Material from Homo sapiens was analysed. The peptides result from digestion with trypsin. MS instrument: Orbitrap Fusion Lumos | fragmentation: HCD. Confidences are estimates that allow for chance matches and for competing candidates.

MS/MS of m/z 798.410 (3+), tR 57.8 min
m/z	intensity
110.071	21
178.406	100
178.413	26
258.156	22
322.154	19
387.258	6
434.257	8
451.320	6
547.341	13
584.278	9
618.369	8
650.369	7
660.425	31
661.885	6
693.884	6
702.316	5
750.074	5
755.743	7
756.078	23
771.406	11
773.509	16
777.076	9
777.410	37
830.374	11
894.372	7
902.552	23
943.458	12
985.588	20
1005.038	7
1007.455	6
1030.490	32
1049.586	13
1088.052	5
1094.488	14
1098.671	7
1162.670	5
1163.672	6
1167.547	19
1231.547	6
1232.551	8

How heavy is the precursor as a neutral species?
M = (m/z − 1.00728) × 3 = 2392.208 Da.

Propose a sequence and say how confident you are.
[TMTpro]-EILLEM[Oxidation]IHSIQNSQDM[Oxidation]R
Assignment confidence: almost certain, 99%

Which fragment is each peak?
imm. H = 110.07, y_2-CH4SO = 258.16, y_2 = 322.15, b_1 = 434.26, b_2 = 547.34, b_8^2 = 650.37, b_3 = 660.43, b_9^2 = 693.88, y_6-CH4SO = 702.32, b_4 = 773.51, precursor-CH4SO^3 = 777.08, y_7-CH4SO = 830.37, y_7 = 894.37, b_5 = 902.55, y_8-CH4SO = 943.46, b_6-CH4SO = 985.59, y_8 = 1007.46, y_9-CH4SO = 1030.49, b_6 = 1049.59, y_9 = 1094.49, b_7-CH4SO = 1098.67, b_7 = 1162.67, b_7 isotope = 1163.67, y_10-CH4SO = 1167.55, y_10 = 1231.55, y_10 isotope = 1232.55

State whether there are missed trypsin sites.
No missed cleavages.

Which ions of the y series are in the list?
y2, y7, y8, y9 and y10.

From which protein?
BAG family molecular chaperone regulator 2 (BAG2, O95816), residues 54 to 70.

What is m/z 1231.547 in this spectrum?
The m/z 1231.547 peak is y_10, meaning the last 10 residues (HSIQNSQDMR), charge 1+.